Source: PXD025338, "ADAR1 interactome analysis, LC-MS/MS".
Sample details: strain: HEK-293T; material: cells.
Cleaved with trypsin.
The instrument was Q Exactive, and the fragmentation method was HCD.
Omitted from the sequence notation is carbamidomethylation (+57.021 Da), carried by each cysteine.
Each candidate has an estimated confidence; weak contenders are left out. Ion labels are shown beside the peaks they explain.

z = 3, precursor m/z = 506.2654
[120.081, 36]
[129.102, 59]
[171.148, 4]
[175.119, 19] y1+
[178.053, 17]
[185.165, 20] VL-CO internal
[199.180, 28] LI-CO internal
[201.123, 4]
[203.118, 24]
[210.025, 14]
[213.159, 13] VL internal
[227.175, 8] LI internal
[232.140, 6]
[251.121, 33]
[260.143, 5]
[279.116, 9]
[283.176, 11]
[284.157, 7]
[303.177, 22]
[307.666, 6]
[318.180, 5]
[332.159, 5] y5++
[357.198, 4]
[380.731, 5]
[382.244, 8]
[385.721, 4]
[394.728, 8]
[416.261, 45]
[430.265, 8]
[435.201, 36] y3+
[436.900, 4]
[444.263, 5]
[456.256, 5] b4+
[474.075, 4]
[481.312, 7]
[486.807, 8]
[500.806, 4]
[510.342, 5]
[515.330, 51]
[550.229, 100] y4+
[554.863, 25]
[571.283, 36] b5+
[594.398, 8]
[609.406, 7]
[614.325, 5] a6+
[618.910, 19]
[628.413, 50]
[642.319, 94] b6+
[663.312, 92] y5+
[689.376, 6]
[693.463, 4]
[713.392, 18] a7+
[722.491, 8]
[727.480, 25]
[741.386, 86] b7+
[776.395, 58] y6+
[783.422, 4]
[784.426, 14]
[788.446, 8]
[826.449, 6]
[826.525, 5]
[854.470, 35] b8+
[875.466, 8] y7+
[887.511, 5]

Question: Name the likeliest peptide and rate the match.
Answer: ARDIN(+0.98)AVLIDMER - 99%